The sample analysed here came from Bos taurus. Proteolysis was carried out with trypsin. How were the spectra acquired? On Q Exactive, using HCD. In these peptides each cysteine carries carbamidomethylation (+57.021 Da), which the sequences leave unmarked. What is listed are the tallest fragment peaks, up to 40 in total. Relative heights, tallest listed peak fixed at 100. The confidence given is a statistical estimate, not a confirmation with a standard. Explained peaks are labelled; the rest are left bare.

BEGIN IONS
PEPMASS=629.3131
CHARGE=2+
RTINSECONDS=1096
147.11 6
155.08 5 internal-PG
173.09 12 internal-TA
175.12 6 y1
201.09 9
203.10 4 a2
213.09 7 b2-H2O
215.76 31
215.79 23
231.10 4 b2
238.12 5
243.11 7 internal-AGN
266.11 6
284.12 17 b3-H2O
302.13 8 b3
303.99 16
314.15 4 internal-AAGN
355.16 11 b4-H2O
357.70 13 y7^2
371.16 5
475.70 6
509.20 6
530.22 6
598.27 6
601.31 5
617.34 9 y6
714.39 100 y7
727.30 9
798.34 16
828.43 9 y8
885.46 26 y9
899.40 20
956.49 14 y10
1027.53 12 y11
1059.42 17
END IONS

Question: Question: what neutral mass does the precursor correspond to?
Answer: It comes to 1256.612 Da, via (m/z − 1.00728) × 2.

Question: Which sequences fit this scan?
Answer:
* ETAAGNPGGQTVR (prob. 99%)
Apparently also in the isolation window: AECTAEQCYK, charge 2, m/z 630.26; its peaks: y1 147.11, b2 201.09, y4 598.27, y5 727.30, y6 798.34, y8 1059.42